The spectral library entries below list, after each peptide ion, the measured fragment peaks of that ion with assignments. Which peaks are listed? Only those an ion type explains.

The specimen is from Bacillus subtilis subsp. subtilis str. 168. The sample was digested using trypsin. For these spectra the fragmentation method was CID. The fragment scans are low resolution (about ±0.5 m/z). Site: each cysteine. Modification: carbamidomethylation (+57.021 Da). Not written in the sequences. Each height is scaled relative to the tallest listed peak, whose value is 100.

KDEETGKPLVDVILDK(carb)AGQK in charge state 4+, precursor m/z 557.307
401.7, 7 "y7 2+"
403.2, 8 "y4"
458.4, 6 "y8 2+"
475.8, 10 "b13 3+"
542.1, 11 "y15 3+"
574.4, 8 "y5"
607.1, 20 "b11 2+"
656.5, 100 "b12 2+"
672.4, 9 "y6-NH3"
689.4, 25 "y6"
690.5, 7 "y6 M+1"
713.1, 98 "b13 2+"
769.8, 13 "b14 2+"
802.5, 16 "y7"
827.3, 7 "b15 2+"
Estimated probability: 0.85